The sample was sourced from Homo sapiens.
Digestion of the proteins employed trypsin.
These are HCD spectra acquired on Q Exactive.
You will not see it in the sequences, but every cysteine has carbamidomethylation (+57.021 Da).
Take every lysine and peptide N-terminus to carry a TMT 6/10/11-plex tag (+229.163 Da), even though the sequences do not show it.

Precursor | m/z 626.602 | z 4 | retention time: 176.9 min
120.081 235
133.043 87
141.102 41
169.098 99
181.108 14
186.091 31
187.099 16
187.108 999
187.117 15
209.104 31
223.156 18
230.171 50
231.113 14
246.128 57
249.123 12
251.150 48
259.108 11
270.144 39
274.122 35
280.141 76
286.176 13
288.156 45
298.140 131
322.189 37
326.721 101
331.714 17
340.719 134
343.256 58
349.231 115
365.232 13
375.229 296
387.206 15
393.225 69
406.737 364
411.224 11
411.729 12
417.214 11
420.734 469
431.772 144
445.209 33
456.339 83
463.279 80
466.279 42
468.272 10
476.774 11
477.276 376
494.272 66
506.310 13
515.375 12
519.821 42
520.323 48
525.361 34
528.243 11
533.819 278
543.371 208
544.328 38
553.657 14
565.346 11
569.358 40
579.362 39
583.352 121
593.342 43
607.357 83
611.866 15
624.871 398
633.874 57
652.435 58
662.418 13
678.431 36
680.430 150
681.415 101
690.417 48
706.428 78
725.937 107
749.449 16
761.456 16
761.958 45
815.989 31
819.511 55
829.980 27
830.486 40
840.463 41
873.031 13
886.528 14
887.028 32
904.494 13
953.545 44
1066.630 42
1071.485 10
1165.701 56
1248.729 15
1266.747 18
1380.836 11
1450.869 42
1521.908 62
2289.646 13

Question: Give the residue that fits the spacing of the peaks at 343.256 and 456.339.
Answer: The peaks are 113.083 apart, matching leucine or isoleucine (L/I) with residue mass 113.084.

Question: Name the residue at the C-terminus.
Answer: That is alanine (A).

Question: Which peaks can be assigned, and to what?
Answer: 187.108 [y2 +PA]; 288.156 [y3 +T]; 343.256 [b1 +L]; 456.339 [b2 +L]; 543.371 [b3 +S]; 680.430 [b4 +H]; 340.719 [b4^2]; 840.463 [b5 +C]; 420.734 [b5^2]; 953.545 [b6 +L]; 477.276 [b6^2]; 1066.630 [b7 +L]; 533.819 [b7^2]; 1165.701 [b8 +V]; 583.352 [b8^2]; 1266.747 [b9 +T]; 633.874 [b9^2]; 690.417 [b10^2 +L]; 1450.869 [b11 +A]; 725.937 [b11^2]; 1521.908 [b12 +A]; 761.456 [b12^2]; 829.980 [b13^2 +H]; 553.657 [b13^3]; 886.528 [b14^2 +L]; 169.098 [y2-H2O]; 270.144 [y3-H2O]; 417.214 [y4-H2O]; 525.361 [b3-H2O]; 662.418 [b4-H2O]; 331.714 [b4-H2O^2]; 411.729 [b5-H2O^2]; 468.272 [b6-H2O^2]; 1248.729 [b9-H2O]; 624.871 [b9-H2O^2]; 681.415 [b10-H2O^2]; 515.375 [a3]; 652.435 [a4]; 181.108 [internal AH-CO]; 209.104 [internal AH]; 223.156 [internal HL-CO]; 231.113 [internal FT-H2O]; 246.128 [internal CL-CO]; 249.123 [internal FT]; 251.150 [internal HL]; 274.122 [internal CL]; 280.141 [internal AAH]; 286.176 [internal TLA]; 298.140 [internal PAE]; 322.189 [internal AHL]; 387.206 [internal CLL]; 393.225 [internal LAAH]; 411.224 [internal LPAE]; 445.209 [internal PAEF]; 120.081 [immonium F]; 133.043 [immonium C(cam)]; 230.171 [cleaved tag]; 830.486 [b13^2 M+1]

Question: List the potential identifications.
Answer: LLSHCLLVTLAAHLPAEFTPA (99%)

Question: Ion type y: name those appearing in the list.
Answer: y2 and y3.